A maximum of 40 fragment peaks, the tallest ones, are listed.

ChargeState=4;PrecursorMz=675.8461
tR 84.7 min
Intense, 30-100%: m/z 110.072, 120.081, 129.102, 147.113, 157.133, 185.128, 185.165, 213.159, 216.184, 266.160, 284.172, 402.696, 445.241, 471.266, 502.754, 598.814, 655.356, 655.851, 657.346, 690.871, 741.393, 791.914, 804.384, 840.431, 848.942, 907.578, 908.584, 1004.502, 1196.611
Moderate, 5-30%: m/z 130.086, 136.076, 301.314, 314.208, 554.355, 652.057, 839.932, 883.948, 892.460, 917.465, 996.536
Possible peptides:
  VQRAVCM(+15.99)LSNTTAIAEAWARLDHK	0.99
Theoretical neutral mass: 2699.3636 Da; Mass error: -3.1 ppm; Matched intensity: 66%; Bond coverage: 12 of 23; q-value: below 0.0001
Peaks accounted for: 110.072: immonium H | 129.102: y1-H2O+ | 130.086: y1-NH3+ | 147.113: y1+ | 157.133: internal AI-CO | 185.128: internal AI | 266.160: y2-H2O+ | 284.172: y2+ | 402.696: b7++ | 502.754: b9++ | 598.814: y10++ | 655.356: y11++ | 657.346: b6+ | 690.871: y12++ | 741.393: y13++ | 791.914: y14++ | 804.384: b7+ | 839.932: y15-H2O++ | 840.431: y15-NH3++ | 848.942: y15++ | 883.948: y16-NH3++ | 892.460: y16++ | 917.465: b8+ | 996.536: y8+ | 1004.502: b9+ | 1196.611: y10+

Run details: Species sampled: Mus musculus. Conditions of this sample: strain: C57BL/10J; extract: SDS lysate, MED FASP LysC and trypsin digest. The proteins had been digested by trypsin. Instrument used: Q Exactive HF. Fragmentation used: HCD.